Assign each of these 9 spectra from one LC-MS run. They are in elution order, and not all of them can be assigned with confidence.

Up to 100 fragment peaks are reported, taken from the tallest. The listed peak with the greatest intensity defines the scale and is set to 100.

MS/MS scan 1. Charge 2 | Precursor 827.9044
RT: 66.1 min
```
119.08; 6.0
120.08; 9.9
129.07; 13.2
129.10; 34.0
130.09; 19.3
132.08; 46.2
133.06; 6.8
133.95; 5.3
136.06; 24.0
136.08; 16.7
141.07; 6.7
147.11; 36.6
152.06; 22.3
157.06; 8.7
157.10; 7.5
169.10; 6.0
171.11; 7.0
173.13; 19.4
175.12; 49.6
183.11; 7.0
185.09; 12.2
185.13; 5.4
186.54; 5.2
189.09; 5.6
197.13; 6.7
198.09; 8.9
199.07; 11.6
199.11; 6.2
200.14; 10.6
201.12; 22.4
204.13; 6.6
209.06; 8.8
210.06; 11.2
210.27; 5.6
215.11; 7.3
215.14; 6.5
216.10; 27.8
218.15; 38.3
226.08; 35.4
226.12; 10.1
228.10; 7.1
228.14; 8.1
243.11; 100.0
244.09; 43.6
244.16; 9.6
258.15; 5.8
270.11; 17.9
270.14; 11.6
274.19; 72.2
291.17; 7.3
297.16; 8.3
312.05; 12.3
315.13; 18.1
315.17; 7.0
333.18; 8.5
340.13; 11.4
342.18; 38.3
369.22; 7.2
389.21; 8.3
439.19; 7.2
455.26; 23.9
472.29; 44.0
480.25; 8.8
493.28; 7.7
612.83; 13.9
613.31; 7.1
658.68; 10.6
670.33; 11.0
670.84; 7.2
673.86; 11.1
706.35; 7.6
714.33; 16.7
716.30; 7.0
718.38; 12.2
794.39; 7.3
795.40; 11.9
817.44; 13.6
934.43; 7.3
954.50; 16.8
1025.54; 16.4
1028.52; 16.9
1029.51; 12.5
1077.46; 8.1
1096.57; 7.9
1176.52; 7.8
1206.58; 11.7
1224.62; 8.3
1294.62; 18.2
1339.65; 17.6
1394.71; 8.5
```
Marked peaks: 175.12 y1 +R, 274.19 y2 +V, 389.21 y3 +D, 718.38 y6 +LTD, 817.44 y7 +V, 954.50 y8 +H, 1025.54 y9 +A, 1096.57 y10 +A, 1224.62 y12 +GA, 612.83 y12^2, 1339.65 y13 +N(deam), 670.33 y13^2, 244.09 b2 +NE, 315.13 b3 +A, 226.08 b2-H2O, 216.10 a2
Leading candidate: NEAN(deam)GAAAHVLTDDVR selected as M+1
Match confidence: good, 90%
Elemental formula: C67H108N22O27
Share of listed intensity explained: 27%
Protein: DNA-directed RNA polymerase II subunit RPB1 (ama-1, P16356)
Location: 287-302
Observed mass: 1653.794 Da (M+1 peak)

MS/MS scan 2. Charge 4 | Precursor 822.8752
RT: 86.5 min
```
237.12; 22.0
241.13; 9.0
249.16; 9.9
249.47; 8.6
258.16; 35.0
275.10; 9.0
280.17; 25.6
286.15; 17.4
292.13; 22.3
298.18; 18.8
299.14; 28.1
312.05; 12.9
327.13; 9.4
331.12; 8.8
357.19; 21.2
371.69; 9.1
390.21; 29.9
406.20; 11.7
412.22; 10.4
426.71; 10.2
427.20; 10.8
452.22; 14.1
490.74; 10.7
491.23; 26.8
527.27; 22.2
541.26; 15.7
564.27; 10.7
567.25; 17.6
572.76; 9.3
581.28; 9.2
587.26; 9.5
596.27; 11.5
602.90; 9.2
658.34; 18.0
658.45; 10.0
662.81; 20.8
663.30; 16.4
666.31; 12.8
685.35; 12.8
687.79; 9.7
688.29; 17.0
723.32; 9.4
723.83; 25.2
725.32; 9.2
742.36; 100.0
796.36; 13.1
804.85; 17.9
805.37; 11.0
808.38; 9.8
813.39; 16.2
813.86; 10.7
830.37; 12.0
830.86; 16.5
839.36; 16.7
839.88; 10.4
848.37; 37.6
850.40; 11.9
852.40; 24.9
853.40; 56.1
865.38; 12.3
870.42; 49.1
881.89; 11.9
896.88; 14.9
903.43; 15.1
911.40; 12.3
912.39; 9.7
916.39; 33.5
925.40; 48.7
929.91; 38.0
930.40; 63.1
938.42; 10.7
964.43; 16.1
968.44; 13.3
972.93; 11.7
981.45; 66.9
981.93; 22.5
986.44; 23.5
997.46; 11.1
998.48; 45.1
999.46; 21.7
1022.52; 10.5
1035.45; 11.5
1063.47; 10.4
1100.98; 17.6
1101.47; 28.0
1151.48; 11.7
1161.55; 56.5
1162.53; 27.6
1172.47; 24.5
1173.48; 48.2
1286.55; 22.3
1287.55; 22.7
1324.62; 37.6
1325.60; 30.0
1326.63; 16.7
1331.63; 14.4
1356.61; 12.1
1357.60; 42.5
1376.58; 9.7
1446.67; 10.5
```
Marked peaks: 390.21 y3 +GWK, 527.27 y4 +H, 685.35 y6 +GT, 742.36 y7 +G, 371.69 y7^2, 870.42 y8 +Q, 998.48 y9 +Q, 1161.55 y10 +Y, 581.28 y10^2, 1324.62 y11 +Y, 662.81 y11^2, 805.37 y14^2 +N(deam)GI, 298.18 b3 +SPI, 412.22 b4 +N, 541.26 b5 +E, 688.29 b6 +M(ox), 567.25 b10^2, 1331.63 b12 +VV, 666.31 b12^2, 1446.67 b13 +D, 723.83 b13^2, 839.36 b16^2 +SGS, 896.88 b17^2 +N(deam), 925.40 b18^2 +G, 981.93 b19^2 +I, 1063.47 b20^2 +Y, 852.40 y8-H2O, 853.40 y8-NH3, 426.71 y8-H2O^2, 427.20 y8-NH3^2, 981.45 y9-NH3, 490.74 y9-H2O^2, 491.23 y9-NH3^2, 572.76 y10-NH3^2, 796.36 y14-H2O^2, 839.88 y15-H2O^2, 912.39 y17-NH3^2, 280.17 b3-H2O, 830.37 b16-H2O^2, 830.86 b16-NH3^2, 916.39 b18-H2O^2, 972.93 b19-H2O^2, 292.13 YQ internal, 299.14 YY-CO internal, 327.13 YY internal
Leading candidate: SPINEM(ox)SSDRVVDSGSN(deam)GIYYQQGGTHGWK selected as M+2
Match confidence: good, 90%
Elemental formula: C139H208N40O51S
Share of listed intensity explained: 52%
Protein: La-related protein 1 (larp-1, D5MCN2)
Location: 323-352
Observed mass: 3287.472 Da (M+2 peak)

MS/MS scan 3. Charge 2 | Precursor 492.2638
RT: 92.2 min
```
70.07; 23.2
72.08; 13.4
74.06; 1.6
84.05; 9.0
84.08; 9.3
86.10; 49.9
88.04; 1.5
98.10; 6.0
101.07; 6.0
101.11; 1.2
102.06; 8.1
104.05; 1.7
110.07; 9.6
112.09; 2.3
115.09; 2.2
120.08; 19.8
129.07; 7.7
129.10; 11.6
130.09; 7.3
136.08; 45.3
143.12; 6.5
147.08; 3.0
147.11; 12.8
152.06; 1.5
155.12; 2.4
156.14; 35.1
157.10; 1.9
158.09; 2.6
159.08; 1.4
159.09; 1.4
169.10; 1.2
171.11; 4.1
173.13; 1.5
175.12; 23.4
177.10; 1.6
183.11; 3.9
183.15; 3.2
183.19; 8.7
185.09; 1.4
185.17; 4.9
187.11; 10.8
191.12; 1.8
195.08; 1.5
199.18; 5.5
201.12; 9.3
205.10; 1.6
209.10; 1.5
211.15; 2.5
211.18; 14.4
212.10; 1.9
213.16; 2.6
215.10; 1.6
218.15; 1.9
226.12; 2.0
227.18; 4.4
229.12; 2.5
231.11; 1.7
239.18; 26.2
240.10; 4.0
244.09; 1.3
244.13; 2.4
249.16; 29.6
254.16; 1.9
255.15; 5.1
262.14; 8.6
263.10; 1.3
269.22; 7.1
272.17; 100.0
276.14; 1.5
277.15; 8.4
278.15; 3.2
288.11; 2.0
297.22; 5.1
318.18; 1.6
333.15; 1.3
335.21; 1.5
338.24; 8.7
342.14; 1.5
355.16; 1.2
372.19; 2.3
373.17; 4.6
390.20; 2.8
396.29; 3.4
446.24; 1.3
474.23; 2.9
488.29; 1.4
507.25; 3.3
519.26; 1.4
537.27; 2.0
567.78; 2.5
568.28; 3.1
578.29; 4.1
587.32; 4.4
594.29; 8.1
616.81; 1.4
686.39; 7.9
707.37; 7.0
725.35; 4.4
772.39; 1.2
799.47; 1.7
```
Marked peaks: 147.11 y1 +K, 262.14 y2 +N(deam), 390.20 y3 +Q, 537.27 y4 +F, 594.29 y5 +G, 707.37 y6 +I, 277.15 b2 +YL, 129.10 y1-H2O, 130.09 y1-NH3, 244.13 y2-H2O, 372.19 y3-H2O, 373.17 y3-NH3, 519.26 y4-H2O, 249.16 a2, 318.18 IGF internal, 333.15 GFQ internal, 446.24 IGFQ internal, 84.05 immonium Q-NH3, 84.08 immonium K-NH3, 86.10 immonium L/I, 101.07 immonium Q, 101.11 immonium K, 120.08 immonium F, 136.08 immonium Y
Leading candidate: YLIGFQN(deam)K
Match confidence: good, 95%
Elemental formula: C47H70N10O13
Share of listed intensity explained: 35%
Protein: Translocon-associated protein subunit alpha (trap-1, Q95XT5)
Location: 75-82
Observed mass: 982.513 Da

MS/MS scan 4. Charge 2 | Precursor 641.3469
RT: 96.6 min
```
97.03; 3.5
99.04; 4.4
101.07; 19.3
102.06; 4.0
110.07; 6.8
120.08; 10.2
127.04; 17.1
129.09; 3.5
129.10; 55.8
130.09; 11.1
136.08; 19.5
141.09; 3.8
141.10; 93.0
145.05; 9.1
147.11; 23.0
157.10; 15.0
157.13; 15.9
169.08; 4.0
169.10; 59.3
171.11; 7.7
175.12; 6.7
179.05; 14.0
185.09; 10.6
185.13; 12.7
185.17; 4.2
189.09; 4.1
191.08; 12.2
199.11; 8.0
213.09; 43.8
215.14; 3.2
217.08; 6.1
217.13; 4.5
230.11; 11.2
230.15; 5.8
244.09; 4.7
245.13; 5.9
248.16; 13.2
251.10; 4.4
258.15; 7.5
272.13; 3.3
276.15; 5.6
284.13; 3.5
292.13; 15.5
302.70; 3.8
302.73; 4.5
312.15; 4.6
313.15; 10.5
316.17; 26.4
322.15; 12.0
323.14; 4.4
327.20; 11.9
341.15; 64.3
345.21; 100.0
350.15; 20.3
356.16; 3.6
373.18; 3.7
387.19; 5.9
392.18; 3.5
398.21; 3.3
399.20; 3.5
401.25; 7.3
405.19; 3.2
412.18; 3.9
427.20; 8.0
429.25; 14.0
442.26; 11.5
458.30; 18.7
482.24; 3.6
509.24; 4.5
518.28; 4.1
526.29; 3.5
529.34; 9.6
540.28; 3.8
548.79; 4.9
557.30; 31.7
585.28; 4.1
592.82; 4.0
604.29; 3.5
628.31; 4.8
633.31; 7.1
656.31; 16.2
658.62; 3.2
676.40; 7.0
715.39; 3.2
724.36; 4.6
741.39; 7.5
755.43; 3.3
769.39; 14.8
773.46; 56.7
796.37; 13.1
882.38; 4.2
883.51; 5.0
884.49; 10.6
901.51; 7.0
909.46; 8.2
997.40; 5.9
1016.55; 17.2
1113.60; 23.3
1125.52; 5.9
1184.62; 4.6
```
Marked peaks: 147.11 y1 +K, 248.16 y2 +T, 345.21 y3 +P, 458.30 y4 +L, 529.34 y5 +A, 676.40 y6 +F, 773.46 y7 +P, 901.51 y8 +Q, 1016.55 y9 +D, 1113.60 y10 +P, 557.30 y10^2, 592.82 y11^2 +A, 169.10 b2 +PA, 509.24 b5 +PDQ, 129.10 y1-H2O, 130.09 y1-NH3, 230.15 y2-H2O, 327.20 y3-H2O, 883.51 y8-H2O, 884.49 y8-NH3, 442.26 y8-H2O^2, 548.79 y10-NH3^2, 141.10 a2, 157.13 AL-CO internal, 171.11 PT-CO internal, 185.09 PD-CO internal, 185.13 AL internal, 199.11 PT internal, 213.09 PD internal, 217.13 PF-CO internal, 244.09 DQ internal, 245.13 PF internal, 284.13 APD internal, 316.17 PFA internal, 341.15 PDQ internal, 412.18 APDQ internal, 429.25 PFAL internal, 656.31 PDQPFA internal, 101.07 immonium Q, 120.08 immonium F
Leading candidate: PAPDQPFALPTK
Match confidence: firm, 99%
Elemental formula: C60H92N14O17
Share of listed intensity explained: 68%
Protein: Probable holocytochrome-c-type synthase (cchl-1, P53703)
Location: 80-91
Observed mass: 1280.679 Da

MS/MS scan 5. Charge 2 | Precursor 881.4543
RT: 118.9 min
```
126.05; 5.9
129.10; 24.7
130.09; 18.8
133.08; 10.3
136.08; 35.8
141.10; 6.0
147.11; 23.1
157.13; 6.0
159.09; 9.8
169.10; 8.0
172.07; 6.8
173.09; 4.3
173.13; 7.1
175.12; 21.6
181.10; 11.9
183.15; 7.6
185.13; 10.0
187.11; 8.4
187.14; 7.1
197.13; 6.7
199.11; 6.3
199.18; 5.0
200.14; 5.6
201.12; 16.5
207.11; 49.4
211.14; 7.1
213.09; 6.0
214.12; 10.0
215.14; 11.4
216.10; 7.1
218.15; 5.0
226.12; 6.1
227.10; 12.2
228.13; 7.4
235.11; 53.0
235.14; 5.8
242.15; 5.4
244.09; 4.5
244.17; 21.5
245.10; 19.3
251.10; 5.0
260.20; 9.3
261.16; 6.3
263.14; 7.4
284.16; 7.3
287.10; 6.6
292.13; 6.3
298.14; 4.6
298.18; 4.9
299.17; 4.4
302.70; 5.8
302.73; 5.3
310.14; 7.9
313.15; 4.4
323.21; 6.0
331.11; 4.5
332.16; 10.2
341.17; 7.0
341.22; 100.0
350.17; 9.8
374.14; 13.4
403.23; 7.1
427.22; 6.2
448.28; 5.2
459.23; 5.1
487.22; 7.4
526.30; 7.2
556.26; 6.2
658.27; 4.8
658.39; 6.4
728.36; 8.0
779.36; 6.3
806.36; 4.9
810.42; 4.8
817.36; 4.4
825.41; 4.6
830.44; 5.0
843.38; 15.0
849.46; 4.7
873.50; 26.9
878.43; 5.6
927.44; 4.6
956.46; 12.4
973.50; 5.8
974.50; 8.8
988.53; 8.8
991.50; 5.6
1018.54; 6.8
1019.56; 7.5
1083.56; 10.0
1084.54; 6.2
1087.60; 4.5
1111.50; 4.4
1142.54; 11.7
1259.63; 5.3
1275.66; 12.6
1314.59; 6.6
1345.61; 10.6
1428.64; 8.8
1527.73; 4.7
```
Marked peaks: 147.11 y1 +K, 260.20 y2 +I, 448.28 y4 +TS, 873.50 y8, 988.53 y9 +D, 1087.60 y10 +V, 245.10 b2 +M(ox)P, 374.14 b3 +E, 487.22 b4 +I, 129.10 y1-H2O, 130.09 y1-NH3, 181.10 b2-CH4SO, 310.14 b3-CH4SO, 459.23 a4
Leading candidate: M(ox)PEISTVDPSQLTSIK
Match confidence: fair, 75%
Alternatives: MP(ox)EISTVDPSQLTSIK [speculative, 15%]
The peaks do not settle the modification site.
Protein: Small ribosomal subunit protein eS17 (rps-17, O01692)
Location: 85-100
Observed mass: 1760.894 Da

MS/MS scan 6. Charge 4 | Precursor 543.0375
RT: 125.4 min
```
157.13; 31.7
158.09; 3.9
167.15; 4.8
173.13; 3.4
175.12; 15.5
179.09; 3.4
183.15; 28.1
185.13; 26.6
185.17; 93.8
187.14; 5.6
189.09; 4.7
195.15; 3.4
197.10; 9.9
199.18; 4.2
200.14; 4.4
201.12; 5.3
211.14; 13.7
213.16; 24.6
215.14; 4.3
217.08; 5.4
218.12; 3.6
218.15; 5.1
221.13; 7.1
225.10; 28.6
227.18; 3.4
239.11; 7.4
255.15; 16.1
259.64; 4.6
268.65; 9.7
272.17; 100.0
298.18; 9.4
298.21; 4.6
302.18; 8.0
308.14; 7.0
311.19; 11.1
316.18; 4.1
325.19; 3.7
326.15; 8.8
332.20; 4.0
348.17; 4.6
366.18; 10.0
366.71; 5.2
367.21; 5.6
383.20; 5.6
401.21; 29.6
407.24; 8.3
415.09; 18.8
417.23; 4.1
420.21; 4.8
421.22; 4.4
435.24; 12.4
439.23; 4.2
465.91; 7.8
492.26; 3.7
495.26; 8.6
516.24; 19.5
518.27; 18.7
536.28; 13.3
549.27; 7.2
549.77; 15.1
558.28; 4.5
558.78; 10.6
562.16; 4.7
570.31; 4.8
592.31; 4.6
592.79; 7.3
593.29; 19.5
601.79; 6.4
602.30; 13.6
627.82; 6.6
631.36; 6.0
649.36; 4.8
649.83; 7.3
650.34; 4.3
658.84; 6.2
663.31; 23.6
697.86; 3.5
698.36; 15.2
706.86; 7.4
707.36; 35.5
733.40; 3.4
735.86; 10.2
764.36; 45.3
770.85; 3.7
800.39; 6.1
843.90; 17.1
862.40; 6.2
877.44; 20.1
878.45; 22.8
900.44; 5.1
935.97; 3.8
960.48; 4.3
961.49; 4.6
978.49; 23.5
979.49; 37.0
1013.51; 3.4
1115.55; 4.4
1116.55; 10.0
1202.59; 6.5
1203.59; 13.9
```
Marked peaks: 420.21 y4, 570.31 y10^2, 627.82 y11^2 +D, 735.86 y13^2 +SE, 800.39 y14^2 +E, 843.90 y15^2 +S, 900.44 y16^2 +L, 185.13 b2 +LA, 298.21 b3 +I, 401.21 y7-NH3^2, 157.13 a2
Leading candidate: LAIALSESEDLAHRIEASDK selected as M+1
Match confidence: good, 90%
Elemental formula: C92H154N26O34
Share of listed intensity explained: 12%
Protein: Myosin-1 (myo-1, P02567)
Location: 1685-1704
Observed mass: 2168.121 Da (M+1 peak)

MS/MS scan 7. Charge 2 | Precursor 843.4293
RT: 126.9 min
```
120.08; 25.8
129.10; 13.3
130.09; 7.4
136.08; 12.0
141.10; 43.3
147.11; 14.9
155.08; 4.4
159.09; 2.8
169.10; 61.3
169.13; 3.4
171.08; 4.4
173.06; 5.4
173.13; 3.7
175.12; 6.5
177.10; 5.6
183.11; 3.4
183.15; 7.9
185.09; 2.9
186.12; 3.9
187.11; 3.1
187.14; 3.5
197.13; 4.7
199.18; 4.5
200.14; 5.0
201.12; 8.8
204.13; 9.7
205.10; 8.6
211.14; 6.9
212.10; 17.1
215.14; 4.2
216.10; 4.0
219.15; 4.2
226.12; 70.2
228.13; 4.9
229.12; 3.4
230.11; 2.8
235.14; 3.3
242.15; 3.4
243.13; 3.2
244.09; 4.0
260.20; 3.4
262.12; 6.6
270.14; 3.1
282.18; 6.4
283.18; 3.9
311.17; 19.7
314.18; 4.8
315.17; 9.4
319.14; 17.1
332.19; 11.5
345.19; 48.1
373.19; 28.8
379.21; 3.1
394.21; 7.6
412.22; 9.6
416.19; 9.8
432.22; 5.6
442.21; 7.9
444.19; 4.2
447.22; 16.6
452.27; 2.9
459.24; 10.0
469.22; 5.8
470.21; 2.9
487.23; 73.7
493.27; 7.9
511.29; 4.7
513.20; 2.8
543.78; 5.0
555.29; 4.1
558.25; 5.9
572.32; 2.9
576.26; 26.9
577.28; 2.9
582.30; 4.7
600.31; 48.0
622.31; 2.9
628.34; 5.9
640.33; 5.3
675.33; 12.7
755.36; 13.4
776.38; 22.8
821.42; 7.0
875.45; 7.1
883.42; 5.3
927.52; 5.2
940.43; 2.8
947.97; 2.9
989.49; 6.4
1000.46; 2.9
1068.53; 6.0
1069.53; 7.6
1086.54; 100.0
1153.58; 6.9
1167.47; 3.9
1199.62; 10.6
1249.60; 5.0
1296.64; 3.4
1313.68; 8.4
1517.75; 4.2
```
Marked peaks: 147.11 y1 +K, 204.13 y2 +G, 332.19 y3 +Q, 447.22 y4 +D, 576.26 y5 +E, 675.33 y6 +V, 776.38 y7 +T, 875.45 y8 +V, 989.49 y9 +N, 1086.54 y10 +P, 543.78 y10^2, 1199.62 y11 +L, 1313.68 y12 +N, 169.10 b2 +(+26)-AA, 226.12 b3 +G, 373.19 b4 +F, 487.23 b5 +N, 600.31 b6 +L, 129.10 y1-H2O, 130.09 y1-NH3, 186.12 y2-H2O, 187.11 y2-NH3, 314.18 y3-H2O, 315.17 y3-NH3, 558.25 y5-H2O, 1068.53 y10-H2O, 1296.64 y12-NH3, 469.22 b5-H2O, 470.21 b5-NH3, 582.30 b6-H2O, 141.10 a2, 345.19 a4, 459.24 a5, 572.32 a6, 173.13 VT-CO internal, 177.10 GF-CO internal, 183.11 VT-H2O internal, 183.15 LP-CO internal, 200.14 NL-CO internal, 201.12 VT internal, 205.10 GF internal, 211.14 LP internal, 212.10 PN internal, 216.10 DQ-CO internal, 228.13 NL internal, 229.12 VE internal, 244.09 DQ internal, 262.12 FN internal, 311.17 PNV internal, 319.14 GFN internal, 412.22 PNVT internal, 432.22 GFNL internal, 511.29 PNVTV internal, 640.33 PNVTVE internal, 120.08 immonium F, 1069.53 y10-H2O 13C
Leading candidate: (+26)-AAGFNLPNVTVEDQGK
Match confidence: good, 85%
Share of listed intensity explained: 81%
Protein: Small ribosomal subunit protein eS17 (rps-17, O01692)
Location: 111-126
Observed mass: 1684.844 Da

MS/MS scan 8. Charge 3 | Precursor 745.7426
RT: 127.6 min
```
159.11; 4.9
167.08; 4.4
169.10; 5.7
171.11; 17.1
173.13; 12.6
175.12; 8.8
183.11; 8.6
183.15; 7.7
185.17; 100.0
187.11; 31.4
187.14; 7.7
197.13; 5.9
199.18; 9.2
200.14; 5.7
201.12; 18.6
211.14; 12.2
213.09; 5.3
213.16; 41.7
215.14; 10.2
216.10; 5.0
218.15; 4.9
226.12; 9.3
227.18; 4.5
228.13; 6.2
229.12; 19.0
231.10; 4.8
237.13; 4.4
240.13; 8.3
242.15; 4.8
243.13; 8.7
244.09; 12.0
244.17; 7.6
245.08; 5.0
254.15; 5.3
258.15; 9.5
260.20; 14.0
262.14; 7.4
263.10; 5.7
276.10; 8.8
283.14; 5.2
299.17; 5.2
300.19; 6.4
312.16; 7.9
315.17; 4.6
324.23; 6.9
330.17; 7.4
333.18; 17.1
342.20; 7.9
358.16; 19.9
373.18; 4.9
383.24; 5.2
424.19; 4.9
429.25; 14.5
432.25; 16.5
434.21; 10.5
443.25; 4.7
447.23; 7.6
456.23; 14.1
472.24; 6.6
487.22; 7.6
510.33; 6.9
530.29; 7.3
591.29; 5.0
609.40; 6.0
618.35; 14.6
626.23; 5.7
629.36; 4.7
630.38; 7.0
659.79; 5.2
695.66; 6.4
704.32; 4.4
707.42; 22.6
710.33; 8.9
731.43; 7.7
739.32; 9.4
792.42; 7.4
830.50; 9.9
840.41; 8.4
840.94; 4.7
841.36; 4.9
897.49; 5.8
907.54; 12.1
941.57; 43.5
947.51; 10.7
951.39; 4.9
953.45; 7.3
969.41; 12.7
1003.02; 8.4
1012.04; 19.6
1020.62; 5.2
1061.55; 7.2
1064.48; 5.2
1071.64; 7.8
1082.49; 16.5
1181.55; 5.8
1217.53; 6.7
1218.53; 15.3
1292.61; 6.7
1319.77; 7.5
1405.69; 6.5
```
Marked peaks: 262.14 y2 +DK, 333.18 y3 +A, 432.25 y4 +V, 618.35 y5 +K(cm), 731.43 y6 +I, 941.57 y8 +PL, 1319.77 y11 +HQI, 947.51 y16^2, 1012.04 y17^2 +E, 1061.55 y18^2 +V, 213.16 b2 +LV, 342.20 b3 +E, 443.25 b4 +T, 1181.55 b10, 591.29 b10^2, 315.17 y3-H2O, 1003.02 y17-H2O^2, 185.17 a2, 312.16 VET-H2O internal, 324.23 IPL internal, 330.17 VET internal, 472.24 K(cm)VAD internal, 510.33 PLIK(cm) internal, 609.40 PLIK(cm)V internal
Leading candidate: LVETLC(cam)AEHQIPLIK(cm)VADK
Match confidence: fair, 75%
Observed mass: 2234.206 Da

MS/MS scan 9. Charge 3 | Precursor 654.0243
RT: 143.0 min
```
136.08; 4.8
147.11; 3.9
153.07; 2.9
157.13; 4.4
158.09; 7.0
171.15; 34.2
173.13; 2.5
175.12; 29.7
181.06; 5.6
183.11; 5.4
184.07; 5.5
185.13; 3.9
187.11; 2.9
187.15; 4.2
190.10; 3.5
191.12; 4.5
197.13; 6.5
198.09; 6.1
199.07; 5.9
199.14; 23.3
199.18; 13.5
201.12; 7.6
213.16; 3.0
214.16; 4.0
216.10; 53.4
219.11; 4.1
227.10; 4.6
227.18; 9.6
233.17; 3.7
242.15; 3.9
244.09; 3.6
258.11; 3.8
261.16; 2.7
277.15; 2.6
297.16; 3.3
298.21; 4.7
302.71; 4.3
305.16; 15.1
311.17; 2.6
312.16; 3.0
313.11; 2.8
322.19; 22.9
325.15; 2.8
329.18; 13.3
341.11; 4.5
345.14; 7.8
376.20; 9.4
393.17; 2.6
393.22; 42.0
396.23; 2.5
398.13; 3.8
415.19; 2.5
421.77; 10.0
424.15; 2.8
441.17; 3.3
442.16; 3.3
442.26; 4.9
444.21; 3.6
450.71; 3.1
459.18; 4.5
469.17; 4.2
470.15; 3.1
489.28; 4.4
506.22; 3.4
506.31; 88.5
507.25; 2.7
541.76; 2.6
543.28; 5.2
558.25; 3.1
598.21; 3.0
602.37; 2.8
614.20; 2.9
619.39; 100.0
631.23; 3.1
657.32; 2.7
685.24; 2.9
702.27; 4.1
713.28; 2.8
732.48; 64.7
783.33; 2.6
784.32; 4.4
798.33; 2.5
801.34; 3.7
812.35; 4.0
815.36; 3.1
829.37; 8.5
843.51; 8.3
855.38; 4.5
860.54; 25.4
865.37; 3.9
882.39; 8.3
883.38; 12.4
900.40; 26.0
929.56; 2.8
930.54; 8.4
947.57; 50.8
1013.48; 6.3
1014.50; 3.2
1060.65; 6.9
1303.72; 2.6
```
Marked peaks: 175.12 y1 +R, 322.19 y2 +F, 393.22 y3 +A, 506.31 y4 +L, 619.39 y5 +I, 732.48 y6 +L, 860.54 y7 +Q, 947.57 y8 +S, 1060.65 y9 +I, 199.14 b2 +VV, 543.28 b5 +SQE, 657.32 b6 +N, 829.37 b8 +N(deam)G, 900.40 b9 +A, 158.09 y1-NH3, 305.16 y2-NH3, 376.20 y3-NH3, 489.28 y4-NH3, 602.37 y5-NH3, 843.51 y7-NH3, 929.56 y8-H2O, 930.54 y8-NH3, 396.23 b4-H2O, 812.35 b8-NH3, 882.39 b9-H2O, 883.38 b9-NH3, 171.15 a2, 157.13 AI-CO internal, 173.13 IS-CO internal, 183.11 IS-H2O internal, 185.13 AI internal, 187.11 VS internal, 191.12 AF-CO internal, 198.09 SQ-H2O internal, 199.18 LI-CO internal, 201.12 IS internal, 214.16 QL-CO internal, 216.10 SQ internal, 219.11 AF internal, 227.18 LI internal, 242.15 QL internal, 244.09 EN internal, 258.11 QE internal, 298.21 ILA internal, 311.17 ISQ-H2O internal, 329.18 ISQ internal, 345.14 SQE internal, 442.26 ISQL internal, 444.21 VSQE internal, 459.18 SQEN internal
Leading candidate: VVSQENN(deam)GAISQLILAFR
Match confidence: good, 90%
Elemental formula: C86H142N24O28
Share of listed intensity explained: 81%
Protein: Peptidase M16 N-terminal domain-containing protein (ucr-2.3, Q9TZ33)
Location: 32-49
Observed mass: 1959.051 Da

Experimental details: The study's record names Caenorhabditis elegans and Homo sapiens. Cleavage enzyme: trypsin. Instrument = Q Exactive HF; fragmentation = HCD.